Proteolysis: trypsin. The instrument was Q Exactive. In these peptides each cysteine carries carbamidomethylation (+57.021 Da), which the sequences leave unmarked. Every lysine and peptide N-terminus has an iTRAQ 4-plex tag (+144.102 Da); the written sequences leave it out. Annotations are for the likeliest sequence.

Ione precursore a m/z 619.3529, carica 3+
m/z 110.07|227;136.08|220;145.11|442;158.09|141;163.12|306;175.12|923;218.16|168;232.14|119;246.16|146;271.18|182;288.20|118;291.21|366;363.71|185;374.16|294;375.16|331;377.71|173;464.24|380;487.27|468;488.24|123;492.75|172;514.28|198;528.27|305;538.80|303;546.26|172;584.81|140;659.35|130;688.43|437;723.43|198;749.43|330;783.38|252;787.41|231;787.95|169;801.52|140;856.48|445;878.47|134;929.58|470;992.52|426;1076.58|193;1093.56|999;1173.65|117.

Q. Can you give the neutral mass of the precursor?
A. 1855.037 Da, i.e. (m/z − 1.00728) × 3.

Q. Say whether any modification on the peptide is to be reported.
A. No.

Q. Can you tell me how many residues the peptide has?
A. 14 residues long.

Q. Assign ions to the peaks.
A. 175.12 y1 +R; 288.20 y2 +L; 688.43 y6; 801.52 y7 +I; 929.58 y9 +GA; 1173.65 y11 +ED; 723.43 y12++ +K; 787.95 y13++ +E; 464.24 b5++; 492.75 b6++ +G; 528.27 b7++ +A; 584.81 b8++ +I; 158.09 y1-NH3; 271.18 y2-NH3; 110.07 immonium H; 145.11 tag ion

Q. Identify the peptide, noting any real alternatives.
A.
* HEKEDGAISTIVLR, confident

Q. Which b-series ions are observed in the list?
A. b5, b6, b7 and b8.

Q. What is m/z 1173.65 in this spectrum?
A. The ion y11 accounts for m/z 1173.65: the last 11 residues (EDGAISTIVLR), charge 1+.

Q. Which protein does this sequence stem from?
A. T-complex protein 1 subunit theta (Cct8, P42932), residues 365 to 378 (shared; other genes: 1).